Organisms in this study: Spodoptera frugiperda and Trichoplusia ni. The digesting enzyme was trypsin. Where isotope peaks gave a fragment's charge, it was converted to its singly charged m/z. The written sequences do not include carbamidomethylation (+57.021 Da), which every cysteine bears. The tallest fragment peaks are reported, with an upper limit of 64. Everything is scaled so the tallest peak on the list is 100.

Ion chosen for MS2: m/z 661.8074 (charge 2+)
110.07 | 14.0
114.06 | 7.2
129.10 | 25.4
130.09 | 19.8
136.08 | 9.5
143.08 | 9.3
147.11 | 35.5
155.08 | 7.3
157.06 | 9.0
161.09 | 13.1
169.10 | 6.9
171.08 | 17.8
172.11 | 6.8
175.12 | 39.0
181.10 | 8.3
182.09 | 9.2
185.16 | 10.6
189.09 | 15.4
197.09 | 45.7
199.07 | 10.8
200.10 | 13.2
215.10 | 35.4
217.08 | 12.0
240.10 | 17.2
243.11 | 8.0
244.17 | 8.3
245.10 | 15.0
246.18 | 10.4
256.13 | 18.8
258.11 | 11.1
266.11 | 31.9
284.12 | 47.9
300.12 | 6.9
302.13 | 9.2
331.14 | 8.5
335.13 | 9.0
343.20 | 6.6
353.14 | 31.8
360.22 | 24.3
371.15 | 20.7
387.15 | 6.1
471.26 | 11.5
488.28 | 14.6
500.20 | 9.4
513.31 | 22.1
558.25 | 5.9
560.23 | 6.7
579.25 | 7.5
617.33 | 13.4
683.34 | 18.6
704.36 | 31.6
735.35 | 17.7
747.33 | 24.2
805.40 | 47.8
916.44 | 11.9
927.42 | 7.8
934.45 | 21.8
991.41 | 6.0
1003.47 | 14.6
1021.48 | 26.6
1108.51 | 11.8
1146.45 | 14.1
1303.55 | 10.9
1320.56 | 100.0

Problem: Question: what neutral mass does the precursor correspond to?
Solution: 1321.600 Da = 2 × (m/z − 1.00728).

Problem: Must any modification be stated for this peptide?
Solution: Yes. Modification(s): acetylation on the N-terminus.

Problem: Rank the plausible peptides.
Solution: (ac)-ATSSETSEQNVK
ID confidence: secure
Other candidates: none close

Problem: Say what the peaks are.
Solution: 114.06 b_1, 129.10 y_1-H2O, 130.09 y_1-NH3, 147.11 y_1, 161.09 TS-CO internal, 171.08 TS-H2O internal, 189.09 TS internal, 197.09 b_2-H2O, 199.07 SE-H2O internal, 215.10 b_2, 217.08 SE internal, 240.10 EQ-H2O internal, 243.11 QN internal, 246.18 y_2, 258.11 EQ internal, 284.12 b_3-H2O, 302.13 b_3, 343.20 y_3-NH3, 360.22 y_3, 371.15 b_4-H2O, 471.26 y_4-NH3, 488.28 y_4, 500.20 b_5-H2O, 617.33 y_5, 704.36 y_6, 805.40 y_7, 916.44 y_8-H2O, 934.45 y_8, 1003.47 y_9-H2O, 1021.48 y_9, 1108.51 y_10